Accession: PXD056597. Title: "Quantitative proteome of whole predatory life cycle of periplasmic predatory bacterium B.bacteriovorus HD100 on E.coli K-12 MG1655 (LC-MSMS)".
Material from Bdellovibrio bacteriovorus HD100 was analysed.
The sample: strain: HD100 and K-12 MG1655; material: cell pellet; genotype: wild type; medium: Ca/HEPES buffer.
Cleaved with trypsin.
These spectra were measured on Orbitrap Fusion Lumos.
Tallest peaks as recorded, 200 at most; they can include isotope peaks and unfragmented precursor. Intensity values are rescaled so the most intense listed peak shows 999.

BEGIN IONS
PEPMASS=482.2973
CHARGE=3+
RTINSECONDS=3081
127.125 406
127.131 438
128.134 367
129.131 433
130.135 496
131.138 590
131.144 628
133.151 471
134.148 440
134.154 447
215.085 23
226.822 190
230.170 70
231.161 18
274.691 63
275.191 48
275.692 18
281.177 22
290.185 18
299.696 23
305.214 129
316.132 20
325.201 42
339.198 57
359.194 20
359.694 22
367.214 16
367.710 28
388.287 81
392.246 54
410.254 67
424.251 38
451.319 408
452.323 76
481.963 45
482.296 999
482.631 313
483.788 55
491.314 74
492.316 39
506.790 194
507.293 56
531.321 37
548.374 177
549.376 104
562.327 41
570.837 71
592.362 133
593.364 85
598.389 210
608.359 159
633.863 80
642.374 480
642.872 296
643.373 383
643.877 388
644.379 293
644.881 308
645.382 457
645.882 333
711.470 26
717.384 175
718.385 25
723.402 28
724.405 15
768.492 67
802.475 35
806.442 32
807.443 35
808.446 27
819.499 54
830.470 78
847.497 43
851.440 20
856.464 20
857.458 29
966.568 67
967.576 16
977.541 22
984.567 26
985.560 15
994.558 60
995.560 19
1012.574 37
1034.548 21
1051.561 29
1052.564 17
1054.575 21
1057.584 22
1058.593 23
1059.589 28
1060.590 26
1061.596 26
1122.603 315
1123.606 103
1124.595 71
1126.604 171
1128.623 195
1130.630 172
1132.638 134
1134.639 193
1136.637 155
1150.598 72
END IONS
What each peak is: 127.125 reporter, 127.131 reporter, 128.134 reporter, 129.131 reporter, 130.135 reporter, 131.138 reporter, 131.144 reporter, 133.151 reporter, 134.148 reporter, 134.154 reporter, 231.161 b1^2+, 299.696 y2^2+, 305.214 whole tag, 339.198 b3^2+, 359.194 b4-NH3^2+, 367.710 b4^2+, 424.251 b5^2+, 451.319 y1, 452.323 y1 isotope, 482.296 precursor^3+, 482.631 precursor^3+ isotope, 531.321 b2-NH3, 598.389 y2, 711.470 y3, 717.384 b4-NH3, 718.385 b4-NH3 isotope, 768.492 y4, 819.499 a5, 830.470 b5-NH3, 847.497 b5, 966.568 a6, 967.576 a6 isotope, 977.541 b6-NH3, 984.567 y6, 994.558 b6, 995.560 b6 isotope
Candidate: [TMTpro]-RSEGLFK[TMTpro], 0.98
Monoisotopic mass: 1443.8695 Da; Backbone bonds with an ion: 5 of 6; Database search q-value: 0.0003; From protein: histidine kinase (pilS, Q6MMW1); Residues: 246-252; Precursor neutral mass: 1443.870 Da